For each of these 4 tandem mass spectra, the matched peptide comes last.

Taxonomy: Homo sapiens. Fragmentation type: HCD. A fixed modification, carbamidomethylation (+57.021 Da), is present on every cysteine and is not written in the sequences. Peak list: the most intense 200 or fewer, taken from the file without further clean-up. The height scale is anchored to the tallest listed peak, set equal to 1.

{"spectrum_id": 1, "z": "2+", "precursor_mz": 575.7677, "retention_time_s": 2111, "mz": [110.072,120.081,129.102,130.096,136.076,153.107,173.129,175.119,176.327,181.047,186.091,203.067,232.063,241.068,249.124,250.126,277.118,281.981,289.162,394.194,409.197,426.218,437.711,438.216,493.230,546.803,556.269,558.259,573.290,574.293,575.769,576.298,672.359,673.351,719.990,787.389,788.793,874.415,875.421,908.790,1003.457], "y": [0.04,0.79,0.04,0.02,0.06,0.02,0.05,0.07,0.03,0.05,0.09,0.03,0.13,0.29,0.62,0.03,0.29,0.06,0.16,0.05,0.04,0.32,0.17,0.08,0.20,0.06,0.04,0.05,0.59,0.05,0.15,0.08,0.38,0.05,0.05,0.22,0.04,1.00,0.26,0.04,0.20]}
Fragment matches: 175.119 = y1, 289.162 = y2, 426.218 = y3, 573.290 = y4, 672.359 = y5, 787.389 = y6, 394.194 = y6++, 874.415 = y7, 437.711 = y7++, 1003.457 = y8, 277.118 = b2, 409.197 = y3-NH3, 556.269 = y4-NH3, 493.230 = y8-H2O++, 249.124 = a2, 575.769 = prec++, 203.067 = SD internal, 110.072 = Imm-H, 120.081 = Imm-F, 250.126 = a2 isotope, 438.216 = y7++ isotope, 574.293 = y4 isotope, 875.421 = y7 isotope
Assignment: FESDVFHNR 0.99
Modified residues: none
Molecular formula: C51H71N15O16
Backbone bonds with an ion: 8 of 8
Taxon: Homo sapiens

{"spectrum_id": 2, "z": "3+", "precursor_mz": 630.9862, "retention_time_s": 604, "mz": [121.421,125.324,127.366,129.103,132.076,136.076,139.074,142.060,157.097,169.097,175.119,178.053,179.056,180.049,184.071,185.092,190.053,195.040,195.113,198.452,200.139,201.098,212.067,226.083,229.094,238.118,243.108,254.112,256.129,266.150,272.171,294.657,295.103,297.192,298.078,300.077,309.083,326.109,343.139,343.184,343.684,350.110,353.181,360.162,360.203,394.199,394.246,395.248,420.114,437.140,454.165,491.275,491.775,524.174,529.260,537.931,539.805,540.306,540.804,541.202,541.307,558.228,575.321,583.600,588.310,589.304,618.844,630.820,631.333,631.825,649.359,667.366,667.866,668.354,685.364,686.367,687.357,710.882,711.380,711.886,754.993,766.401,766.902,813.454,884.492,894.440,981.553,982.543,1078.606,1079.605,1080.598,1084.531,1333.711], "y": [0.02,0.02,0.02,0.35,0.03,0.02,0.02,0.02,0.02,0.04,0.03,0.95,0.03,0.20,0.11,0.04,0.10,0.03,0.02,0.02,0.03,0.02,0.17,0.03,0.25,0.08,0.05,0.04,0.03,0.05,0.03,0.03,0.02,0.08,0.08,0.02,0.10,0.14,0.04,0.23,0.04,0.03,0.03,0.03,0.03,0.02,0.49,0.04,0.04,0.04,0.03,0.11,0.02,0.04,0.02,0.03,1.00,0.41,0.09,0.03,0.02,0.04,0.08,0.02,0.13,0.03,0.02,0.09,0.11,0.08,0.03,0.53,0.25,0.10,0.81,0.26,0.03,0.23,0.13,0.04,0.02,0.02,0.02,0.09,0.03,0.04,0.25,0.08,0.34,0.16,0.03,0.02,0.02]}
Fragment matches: 175.119 = y1, 588.310 = y5, 294.657 = y5++, 685.364 = y6, 343.184 = y6++, 813.454 = y7, 884.492 = y8, 981.553 = y9, 491.275 = y9++, 1078.606 = y10, 539.805 = y10++, 575.321 = y11++, 618.844 = y12++, 1333.711 = y13, 667.366 = y13++, 710.882 = y14++, 229.094 = b2, 343.139 = b3, 558.228 = b5, 766.401 = y15-NH3++, 212.067 = b2-NH3, 326.109 = b3-NH3, 454.165 = b4-NH3, 541.202 = b5-NH3, 201.098 = a2, 157.097 = SP-CO internal, 169.097 = AP internal, 185.092 = SP internal, 195.113 = PP internal, 200.139 = AK internal, 238.118 = PSA-H2O internal, 243.108 = NQ internal, 256.129 = PSA internal, 266.150 = APP internal, 297.192 = PAK internal, 353.181 = PSAP internal, 394.246 = PPAK internal, 343.684 = y6++ isotope, 395.248 = PPAK internal isotope, 491.775 = y9++ isotope, 540.306 = y10++ isotope, 540.804 = y10++ 2nd isotope, 541.307 = y10++ 3rd isotope, 667.866 = y13++ isotope, 686.367 = y6 isotope, 711.380 = y14++ isotope, 711.886 = y14++ 2nd isotope, 766.902 = y15-NH3++ isotope, 1079.605 = y10 isotope
Assignment: NNNQSPSAPPAKPPSTQR 0.99
Modified residues: none
Molecular formula: C78H127N27O28
Backbone bonds with an ion: 13 of 17
Taxon: Homo sapiens

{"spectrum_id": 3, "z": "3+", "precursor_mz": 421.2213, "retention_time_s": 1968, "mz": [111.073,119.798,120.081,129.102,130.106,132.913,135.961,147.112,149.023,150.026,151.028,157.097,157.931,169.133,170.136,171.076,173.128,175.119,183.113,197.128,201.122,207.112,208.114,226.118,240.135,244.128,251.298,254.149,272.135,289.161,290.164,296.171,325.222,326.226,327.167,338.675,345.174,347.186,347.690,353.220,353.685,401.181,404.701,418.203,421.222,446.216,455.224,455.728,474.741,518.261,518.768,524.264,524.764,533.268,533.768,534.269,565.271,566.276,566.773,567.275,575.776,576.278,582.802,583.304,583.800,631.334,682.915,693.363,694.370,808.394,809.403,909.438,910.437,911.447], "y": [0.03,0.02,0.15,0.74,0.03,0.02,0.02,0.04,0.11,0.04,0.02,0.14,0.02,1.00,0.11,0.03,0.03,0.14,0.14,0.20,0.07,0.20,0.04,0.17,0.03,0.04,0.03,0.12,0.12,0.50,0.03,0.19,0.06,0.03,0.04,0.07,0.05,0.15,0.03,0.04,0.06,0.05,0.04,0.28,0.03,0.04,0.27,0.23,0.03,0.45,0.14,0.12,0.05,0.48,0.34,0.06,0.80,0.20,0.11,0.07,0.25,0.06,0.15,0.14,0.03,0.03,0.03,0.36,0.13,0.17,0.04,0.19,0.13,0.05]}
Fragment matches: 175.119 = y1, 289.161 = y2, 418.203 = y3, 565.271 = y4, 693.363 = y5, 347.186 = y5++, 808.394 = y6, 404.701 = y6++, 909.438 = y7, 455.224 = y7++, 533.268 = y9++, 582.802 = y10++, 197.128 = b2, 254.149 = b3, 353.220 = b4, 272.135 = y2-NH3, 401.181 = y3-NH3, 338.675 = y5-NH3++, 446.216 = y7-H2O++, 524.264 = y9-H2O++, 169.133 = a2, 325.222 = a4, 421.222 = prec+++, 129.102 = VG-CO internal, 157.097 = VG internal, 173.128 = VT-CO internal, 183.113 = VT-H2O internal, 201.122 = VT internal, 244.128 = DK internal, 327.167 = TDK-H2O internal, 345.174 = TDK internal, 120.081 = Imm-F, 130.106 = VG-CO internal isotope, 170.136 = a2 isotope, 290.164 = y2 isotope, 326.226 = a4 isotope, 347.690 = y5++ isotope, 455.728 = y7++ isotope, 524.764 = y9-H2O++ isotope, 533.768 = y9++ isotope, 534.269 = y9++ 2nd isotope, 566.276 = y4 isotope, 567.275 = y4 2nd isotope, 583.304 = y10++ isotope, 694.370 = y5 isotope, 809.403 = y6 isotope, 910.437 = y7 isotope, 911.447 = y7 2nd isotope
Assignment: PVGVTDKFENR 0.99
Modified residues: none
Molecular formula: C55H88N16O18
Backbone bonds with an ion: 10 of 10
Taxon: Homo sapiens

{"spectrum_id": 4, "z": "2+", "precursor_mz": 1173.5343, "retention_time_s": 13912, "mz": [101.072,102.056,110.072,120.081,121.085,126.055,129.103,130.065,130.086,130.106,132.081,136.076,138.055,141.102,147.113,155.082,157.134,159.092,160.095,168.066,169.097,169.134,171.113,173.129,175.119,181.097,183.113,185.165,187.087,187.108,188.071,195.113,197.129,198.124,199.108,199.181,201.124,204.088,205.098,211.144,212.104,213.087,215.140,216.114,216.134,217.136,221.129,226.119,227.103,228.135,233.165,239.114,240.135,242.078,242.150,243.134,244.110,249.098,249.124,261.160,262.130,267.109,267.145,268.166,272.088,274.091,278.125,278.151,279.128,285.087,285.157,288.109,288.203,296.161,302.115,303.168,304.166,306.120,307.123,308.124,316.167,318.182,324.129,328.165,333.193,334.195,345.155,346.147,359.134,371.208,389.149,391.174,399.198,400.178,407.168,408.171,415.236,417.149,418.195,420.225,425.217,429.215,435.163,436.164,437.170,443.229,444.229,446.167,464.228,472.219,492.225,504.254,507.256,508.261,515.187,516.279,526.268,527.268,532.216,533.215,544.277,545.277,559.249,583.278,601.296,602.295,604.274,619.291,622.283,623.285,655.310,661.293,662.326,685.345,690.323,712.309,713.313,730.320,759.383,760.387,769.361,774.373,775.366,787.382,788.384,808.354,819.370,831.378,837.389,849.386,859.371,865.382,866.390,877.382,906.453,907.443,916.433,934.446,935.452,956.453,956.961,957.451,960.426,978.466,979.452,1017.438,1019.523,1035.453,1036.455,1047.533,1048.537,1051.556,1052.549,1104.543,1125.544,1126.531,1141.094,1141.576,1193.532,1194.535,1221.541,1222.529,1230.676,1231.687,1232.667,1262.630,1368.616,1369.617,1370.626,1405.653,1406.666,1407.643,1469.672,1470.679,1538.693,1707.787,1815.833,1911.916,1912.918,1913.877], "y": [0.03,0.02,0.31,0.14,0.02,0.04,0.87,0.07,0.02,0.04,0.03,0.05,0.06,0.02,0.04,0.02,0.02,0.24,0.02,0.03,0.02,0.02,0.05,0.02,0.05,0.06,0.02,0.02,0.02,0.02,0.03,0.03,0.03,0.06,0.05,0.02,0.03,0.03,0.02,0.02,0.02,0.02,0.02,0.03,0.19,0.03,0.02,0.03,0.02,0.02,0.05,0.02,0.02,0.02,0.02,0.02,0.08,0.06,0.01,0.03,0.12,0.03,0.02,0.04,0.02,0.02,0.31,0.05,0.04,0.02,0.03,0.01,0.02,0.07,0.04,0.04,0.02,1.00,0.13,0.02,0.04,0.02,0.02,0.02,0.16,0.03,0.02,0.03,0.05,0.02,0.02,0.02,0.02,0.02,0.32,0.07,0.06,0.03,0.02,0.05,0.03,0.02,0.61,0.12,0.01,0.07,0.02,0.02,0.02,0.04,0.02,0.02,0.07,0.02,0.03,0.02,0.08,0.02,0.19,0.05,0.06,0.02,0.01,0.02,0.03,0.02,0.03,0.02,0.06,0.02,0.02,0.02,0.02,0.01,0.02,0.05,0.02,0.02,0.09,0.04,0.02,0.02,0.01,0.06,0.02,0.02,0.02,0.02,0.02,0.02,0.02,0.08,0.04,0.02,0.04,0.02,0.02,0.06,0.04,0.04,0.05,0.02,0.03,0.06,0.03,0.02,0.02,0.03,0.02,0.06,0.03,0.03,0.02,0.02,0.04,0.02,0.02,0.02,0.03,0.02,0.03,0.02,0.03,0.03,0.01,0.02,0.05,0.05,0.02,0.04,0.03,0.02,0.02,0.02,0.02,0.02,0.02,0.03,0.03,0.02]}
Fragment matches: 205.098 = y1, 333.193 = y2, 420.225 = y3, 507.256 = y4, 622.283 = y5, 865.382 = y7, 978.466 = y8, 1125.544 = y9, 1911.916 = y16, 956.453 = y16++, 306.120 = b3, 435.163 = b4, 532.216 = b5, 730.320 = b7, 877.382 = b8, 1035.453 = b10, 1221.541 = b11, 187.087 = y1-H2O, 316.167 = y2-NH3, 604.274 = y5-H2O, 288.109 = b3-H2O, 417.149 = b4-H2O, 515.187 = b5-NH3, 712.309 = b7-H2O, 859.371 = b8-H2O, 960.426 = b9-H2O, 1017.438 = b10-H2O, 278.125 = a3, 407.168 = a4, 849.386 = a8, 1193.532 = a11, 171.113 = LG internal, 181.097 = PT-H2O internal, 195.113 = PP internal, 198.124 = SK-H2O internal, 199.108 = PT internal, 216.114 = GW-CO internal, 216.134 = SK internal, 221.129 = TF-CO internal, 227.103 = EP internal, 233.165 = FL-CO internal, 239.114 = HE-CO internal, 244.110 = GW internal, 249.098 = HE-H2O internal, 249.124 = TF internal, 261.160 = FL internal, 267.109 = HE internal, 278.151 = PPT-H2O internal, 285.157 = SSK-H2O internal, 296.161 = PPT internal, 302.115 = WD internal, 303.168 = SSK internal, 318.182 = FLG internal, 324.129 = GHE internal, 345.155 = TGW internal, 359.134 = GWD internal, 389.149 = WDS internal, 391.174 = GWF internal, 418.195 = DSSK internal, 443.229 = PPTF internal, 446.167 = GWDS internal, 472.219 = LGWD internal, 492.225 = FTGW internal, 544.277 = PPTFT internal, 601.296 = PPTFTG internal, 690.323 = PTFTGW internal, 101.072 = Imm-Q, 102.056 = Imm-E, 110.072 = Imm-H, 120.081 = Imm-F, 159.092 = Imm-W, 121.085 = Imm-F isotope, 160.095 = Imm-W isotope, 217.136 = SK internal isotope, 279.128 = a3 isotope, 307.123 = b3 isotope, 308.124 = b3 2nd isotope, 334.195 = y2 isotope, 408.171 = a4 isotope, 436.164 = b4 isotope, 437.170 = b4 2nd isotope, 444.229 = PPTF internal isotope, 508.261 = y4 isotope, 533.215 = b5 isotope, 545.277 = PPTFT internal isotope, 602.295 = PPTFTG internal isotope, 623.285 = y5 isotope, 713.313 = b7-H2O isotope, 866.390 = y7 isotope, 956.961 = y16++ isotope, 1036.455 = b10 isotope, 1194.535 = a11 isotope, 1912.918 = y16 isotope
Assignment: [Gln->pyro-Glu]-QGHEPPTFTGWFLGWDSSKW 0.99
Modified residues: cyclisation to pyroglutamate on the N-terminus
Molecular formula: C113H144N26O30
Backbone bonds with an ion: 14 of 19
Taxon: Homo sapiens